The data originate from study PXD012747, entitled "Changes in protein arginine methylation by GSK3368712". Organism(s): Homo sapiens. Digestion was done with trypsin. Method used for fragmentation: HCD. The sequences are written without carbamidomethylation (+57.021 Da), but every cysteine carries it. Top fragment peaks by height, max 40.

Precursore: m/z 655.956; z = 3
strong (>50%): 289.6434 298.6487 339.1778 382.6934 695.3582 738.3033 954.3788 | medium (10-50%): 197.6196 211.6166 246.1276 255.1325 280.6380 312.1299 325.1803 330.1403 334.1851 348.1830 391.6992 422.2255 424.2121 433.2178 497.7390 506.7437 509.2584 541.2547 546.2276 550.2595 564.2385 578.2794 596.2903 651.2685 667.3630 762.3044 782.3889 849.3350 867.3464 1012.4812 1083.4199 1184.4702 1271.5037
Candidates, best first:
* R[Methyl]GGHSSVSTESESSSFHSS (prob. 99%)
Modifications: methylation on R1
Formula: C78H120N26O34
Calculated monoisotopic mass: 1964.8460 Da
Backbone bonds with an ion: 12 of 18
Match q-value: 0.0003
Organism: Homo sapiens
Order taken from the database: R1-H4, S15-F16, H17-S19
Ion assignments:
b4(2+) 211.6166
b5-H2O(2+) 246.1276
b5(2+) 255.1325
b6-H2O(2+) 289.6434
b6(2+) 298.6487
y3-H2O 312.1299
y3 330.1403
b7-H2O(2+) 339.1778
b7(2+) 348.1830
b8-H2O(2+) 382.6934
b8(2+) 391.6992
b4 422.2255
b9-H2O(2+) 433.2178
b10-H2O(2+) 497.7390
b10(2+) 506.7437
b5 509.2584
b11-H2O(2+) 541.2547
y5-H2O 546.2276
b11(2+) 550.2595
y5 564.2385
b6-H2O 578.2794
b6 596.2903
y6 651.2685
a7 667.3630
b7 695.3582
y7 738.3033
b8 782.3889
y8-H2O 849.3350
y8 867.3464
y9 954.3788
b10 1012.4812
y10 1083.4199
y11 1184.4702
y12 1271.5037